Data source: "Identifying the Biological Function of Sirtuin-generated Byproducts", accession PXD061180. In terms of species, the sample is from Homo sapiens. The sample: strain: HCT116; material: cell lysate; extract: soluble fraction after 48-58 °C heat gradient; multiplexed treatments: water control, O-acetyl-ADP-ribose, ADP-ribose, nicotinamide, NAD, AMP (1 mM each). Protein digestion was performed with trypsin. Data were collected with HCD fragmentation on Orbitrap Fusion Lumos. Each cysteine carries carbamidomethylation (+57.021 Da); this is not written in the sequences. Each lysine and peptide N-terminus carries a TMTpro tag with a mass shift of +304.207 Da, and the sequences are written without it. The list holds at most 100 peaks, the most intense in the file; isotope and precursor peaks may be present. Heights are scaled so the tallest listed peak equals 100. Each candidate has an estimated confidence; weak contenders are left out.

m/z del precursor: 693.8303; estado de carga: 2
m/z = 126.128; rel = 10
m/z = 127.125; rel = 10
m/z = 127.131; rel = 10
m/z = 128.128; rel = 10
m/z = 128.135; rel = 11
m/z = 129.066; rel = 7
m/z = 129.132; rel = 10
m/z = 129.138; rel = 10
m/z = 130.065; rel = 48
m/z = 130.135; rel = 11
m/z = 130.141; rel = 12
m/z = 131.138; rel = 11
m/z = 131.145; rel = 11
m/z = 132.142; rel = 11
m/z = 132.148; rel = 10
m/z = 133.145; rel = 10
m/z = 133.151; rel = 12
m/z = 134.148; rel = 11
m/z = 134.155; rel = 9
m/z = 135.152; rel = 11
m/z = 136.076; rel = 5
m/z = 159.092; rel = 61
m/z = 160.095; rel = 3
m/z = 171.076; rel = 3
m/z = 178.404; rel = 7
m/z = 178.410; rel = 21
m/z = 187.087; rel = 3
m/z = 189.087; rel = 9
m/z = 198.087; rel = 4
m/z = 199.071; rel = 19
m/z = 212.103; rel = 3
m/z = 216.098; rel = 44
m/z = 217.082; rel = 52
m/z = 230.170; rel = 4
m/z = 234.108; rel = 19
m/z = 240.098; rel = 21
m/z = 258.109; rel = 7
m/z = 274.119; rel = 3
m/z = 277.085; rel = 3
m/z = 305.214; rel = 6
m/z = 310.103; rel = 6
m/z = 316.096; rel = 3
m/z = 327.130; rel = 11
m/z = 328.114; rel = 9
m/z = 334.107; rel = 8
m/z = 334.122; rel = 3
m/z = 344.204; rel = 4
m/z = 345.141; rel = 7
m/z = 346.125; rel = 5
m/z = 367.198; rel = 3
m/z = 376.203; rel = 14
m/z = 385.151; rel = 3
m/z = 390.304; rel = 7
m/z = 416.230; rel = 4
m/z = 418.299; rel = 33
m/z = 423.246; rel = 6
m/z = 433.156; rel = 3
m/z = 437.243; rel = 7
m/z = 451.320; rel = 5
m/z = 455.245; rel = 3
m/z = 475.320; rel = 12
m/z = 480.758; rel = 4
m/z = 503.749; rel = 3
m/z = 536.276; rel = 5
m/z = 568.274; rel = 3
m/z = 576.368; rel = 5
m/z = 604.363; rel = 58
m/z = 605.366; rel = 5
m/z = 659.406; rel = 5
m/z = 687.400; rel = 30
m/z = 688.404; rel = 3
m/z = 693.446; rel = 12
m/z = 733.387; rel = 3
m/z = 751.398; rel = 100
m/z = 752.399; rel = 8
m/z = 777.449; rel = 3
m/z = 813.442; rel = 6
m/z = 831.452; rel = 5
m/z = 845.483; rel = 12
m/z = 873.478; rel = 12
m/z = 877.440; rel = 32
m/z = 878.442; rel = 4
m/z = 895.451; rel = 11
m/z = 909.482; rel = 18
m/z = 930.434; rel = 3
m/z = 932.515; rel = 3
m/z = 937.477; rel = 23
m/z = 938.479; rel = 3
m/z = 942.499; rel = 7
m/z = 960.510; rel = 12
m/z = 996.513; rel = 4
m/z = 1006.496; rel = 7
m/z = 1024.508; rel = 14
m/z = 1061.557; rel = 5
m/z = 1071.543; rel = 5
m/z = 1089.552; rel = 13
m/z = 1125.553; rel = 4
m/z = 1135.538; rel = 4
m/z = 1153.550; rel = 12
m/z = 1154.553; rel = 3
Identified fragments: tag reporter at 126.128, tag reporter at 127.125, tag reporter at 127.131, tag reporter at 128.128, tag reporter at 128.135, tag reporter at 129.132, tag reporter at 129.138, tag reporter at 130.135, tag reporter at 130.141, tag reporter at 131.138, tag reporter at 131.145, tag reporter at 132.142, tag reporter at 132.148, tag reporter at 133.145, tag reporter at 133.151, tag reporter at 134.148, tag reporter at 134.155, tag reporter at 135.152, imm(W) at 159.092, imm(W) M+1 at 160.095, y2-H2O at 216.098, y2-NH3 at 217.082, y2 at 234.108, int EQ-H2O at 240.098, int EQ at 258.109, int WS at 274.119, int EM(ox) at 277.085, intact tag at 305.214, int GEM(ox)-H2O at 316.096, int GEM(ox) at 334.107, int M(ox)W at 334.122, y3-H2O at 345.141, y3-NH3 at 346.125, a1 at 390.304, b1 at 418.299, y4-NH3 at 433.156, b2 at 475.320, a3 at 576.368, b3 at 604.363, b3 M+1 at 605.366, b4-CH4SO at 687.400, b4-CH4SO M+1 at 688.404, b4-H2O at 733.387, b4 at 751.398, b4 M+1 at 752.399, b5-CH4SO at 873.478, a5 at 909.482, b5 at 937.477, b5 M+1 at 938.479, b6-CH4SO at 960.510, a6 at 996.513, b6-H2O at 1006.496, b6 at 1024.508, b7-CH4SO at 1089.552, a7 at 1125.553, b7-H2O at 1135.538, b7 at 1153.550, b7 M+1 at 1154.553
Sequence: LGEM(ox)WSEQS (confidence 99%)
Mods: oxidation on M4; Elemental formula: C53[13C]7H92N12[15N]2O21S; Stretches of unproven order: Q8-S9